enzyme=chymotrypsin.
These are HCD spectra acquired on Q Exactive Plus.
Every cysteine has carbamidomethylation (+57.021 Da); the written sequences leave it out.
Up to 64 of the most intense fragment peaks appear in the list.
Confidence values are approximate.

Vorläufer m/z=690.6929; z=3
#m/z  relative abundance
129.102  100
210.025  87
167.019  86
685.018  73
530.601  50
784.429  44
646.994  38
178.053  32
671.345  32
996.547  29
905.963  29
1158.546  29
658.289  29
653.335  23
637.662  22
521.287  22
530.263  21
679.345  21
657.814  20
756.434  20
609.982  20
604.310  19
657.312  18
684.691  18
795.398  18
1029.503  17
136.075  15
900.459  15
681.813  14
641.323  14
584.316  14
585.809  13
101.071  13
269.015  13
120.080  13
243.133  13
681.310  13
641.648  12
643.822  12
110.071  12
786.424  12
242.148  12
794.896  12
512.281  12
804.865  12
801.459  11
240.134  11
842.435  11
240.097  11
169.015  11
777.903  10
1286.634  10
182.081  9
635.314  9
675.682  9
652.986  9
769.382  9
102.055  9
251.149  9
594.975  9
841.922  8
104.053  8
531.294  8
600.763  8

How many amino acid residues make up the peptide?
Residue count: 17.

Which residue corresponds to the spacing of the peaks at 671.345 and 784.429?
The interval measures 113.084 and matches leucine or isoleucine (L/I), residue mass 113.084.

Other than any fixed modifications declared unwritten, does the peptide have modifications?
No, none to report.

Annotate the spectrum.
786.424: y6
900.459: y7
1029.503: y8
1158.546: y9
1286.634: y10
643.822: y10^2
584.316: b5
671.345: b6
784.429: b7
521.287: b9^2
585.809: b10^2
777.903: b13^2
841.922: b14^2
905.963: b15^2
242.148: y2-H2O
243.133: y2-NH3
769.382: y6-NH3
635.314: y10-NH3^2
653.335: b6-H2O
512.281: b9-H2O^2
756.434: a7
684.691: precursor-H2O^3
685.018: precursor-NH3^3
101.071: imm(Q)
102.055: imm(E)

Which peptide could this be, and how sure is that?
RGEIQSLKEENNRQQQL [0.99]

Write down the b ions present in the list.
b5, b6, b7, b9, b10, b13, b14 and b15.

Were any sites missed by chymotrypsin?
The enzyme failed to cut after L7, giving a count of 1.

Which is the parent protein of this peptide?
Unconventional myosin-Va (MYO5A, Q9Y4I1), residues 1368 to 1384.

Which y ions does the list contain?
y6, y7, y8, y9 and y10.